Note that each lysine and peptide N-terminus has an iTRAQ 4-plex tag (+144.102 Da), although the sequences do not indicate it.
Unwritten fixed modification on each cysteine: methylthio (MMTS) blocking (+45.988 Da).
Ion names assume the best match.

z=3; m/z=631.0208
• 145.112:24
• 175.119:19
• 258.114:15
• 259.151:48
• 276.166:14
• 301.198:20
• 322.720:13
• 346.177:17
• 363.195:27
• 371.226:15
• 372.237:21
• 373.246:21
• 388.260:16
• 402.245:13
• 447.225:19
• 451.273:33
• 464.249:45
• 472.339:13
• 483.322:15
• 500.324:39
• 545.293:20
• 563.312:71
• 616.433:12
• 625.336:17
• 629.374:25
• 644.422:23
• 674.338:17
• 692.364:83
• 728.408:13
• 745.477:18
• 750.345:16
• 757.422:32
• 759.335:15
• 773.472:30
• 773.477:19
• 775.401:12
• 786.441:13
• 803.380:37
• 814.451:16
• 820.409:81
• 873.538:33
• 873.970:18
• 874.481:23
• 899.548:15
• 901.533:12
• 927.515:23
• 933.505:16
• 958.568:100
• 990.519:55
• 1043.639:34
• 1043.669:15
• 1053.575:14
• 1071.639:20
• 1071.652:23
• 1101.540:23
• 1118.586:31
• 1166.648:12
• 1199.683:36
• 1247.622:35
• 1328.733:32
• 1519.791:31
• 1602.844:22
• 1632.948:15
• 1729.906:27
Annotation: y1 at 175.119; b1 at 259.151; y2 at 276.166; b3^2+ at 322.720; y3-17 at 346.177; y3 at 363.195; b2 at 372.237; internal KE at 402.245; y4-17 at 447.225; b5^2+ at 451.273; y4 at 464.249; y5 at 563.312; a3 at 616.433; precursor-17^3+ at 625.336; b3 at 644.422; y6-18 at 674.338; y6 at 692.364; a4 at 745.477; b4 at 773.477; y7-17 at 803.380; y7 at 820.409; a5 at 873.538; b5 at 901.533; y8 at 933.505; b6 at 958.568; y9 at 990.519; a7 at 1043.639; b7 at 1071.639; y10-17 at 1101.540; y10 at 1118.586; b8 at 1199.683; y11 at 1247.622; b9 at 1328.733; y12 at 1519.791
Best hit: NLKEQGLQEVTSTR (99%)
Modified residues: only the fixed ones
Formula: C74[13C]6H139N23[15N]2O27
Error: -0.5 ppm
Matched intensity: 66%
Bond coverage: 13 of 13
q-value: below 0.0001
Observed mass: 1890.041 Da
Residues whose order the peaks leave open: none

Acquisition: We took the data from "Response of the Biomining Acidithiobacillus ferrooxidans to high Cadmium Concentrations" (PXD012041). Sample: Acidithiobacillus ferrooxidans ATCC 53993. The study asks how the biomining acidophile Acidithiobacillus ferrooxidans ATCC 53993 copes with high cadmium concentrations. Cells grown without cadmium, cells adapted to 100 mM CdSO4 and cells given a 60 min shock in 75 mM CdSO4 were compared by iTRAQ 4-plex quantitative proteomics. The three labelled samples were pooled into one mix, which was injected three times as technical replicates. Sample conditions: strain: ATCC 53993; material: cells; itraq mix: control (114), adapted to 100 mM CdSO4 (115), 60 min shock in 75 mM CdSO4 (116). Digestion: trypsin. Which instrument? TripleTOF 5600.